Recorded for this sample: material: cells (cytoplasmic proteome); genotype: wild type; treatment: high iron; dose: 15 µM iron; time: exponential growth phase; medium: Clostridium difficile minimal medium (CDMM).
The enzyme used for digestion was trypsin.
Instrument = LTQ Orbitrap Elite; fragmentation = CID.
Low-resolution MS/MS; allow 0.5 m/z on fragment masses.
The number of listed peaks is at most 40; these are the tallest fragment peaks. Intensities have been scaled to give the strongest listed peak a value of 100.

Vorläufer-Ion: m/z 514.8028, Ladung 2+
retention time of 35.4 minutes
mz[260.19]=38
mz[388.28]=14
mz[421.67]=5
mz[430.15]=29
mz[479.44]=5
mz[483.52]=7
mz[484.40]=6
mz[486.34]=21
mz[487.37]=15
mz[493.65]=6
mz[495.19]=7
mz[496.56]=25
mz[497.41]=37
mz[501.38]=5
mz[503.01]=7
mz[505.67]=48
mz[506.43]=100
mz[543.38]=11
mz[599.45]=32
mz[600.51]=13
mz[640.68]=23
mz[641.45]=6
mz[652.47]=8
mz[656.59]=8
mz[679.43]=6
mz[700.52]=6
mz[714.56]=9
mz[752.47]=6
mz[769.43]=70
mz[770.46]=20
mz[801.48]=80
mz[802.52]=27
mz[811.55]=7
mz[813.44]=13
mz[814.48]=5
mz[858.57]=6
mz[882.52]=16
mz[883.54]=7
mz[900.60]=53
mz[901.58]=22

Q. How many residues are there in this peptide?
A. Residues: 9.

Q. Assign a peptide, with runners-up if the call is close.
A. KVSDIPEIK, 99%

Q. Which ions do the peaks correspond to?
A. 260.19 y2, 486.34 y4, 599.45 y5, 714.56 y6, 801.48 y7, 900.60 y8, 430.15 b4, 543.38 b5, 769.43 b7, 882.52 b8, 752.47 b7-NH3, 505.67 precursor-H2O^2, 600.51 y5 M+1, 770.46 b7 M+1, 802.52 y7 M+1, 901.58 y8 M+1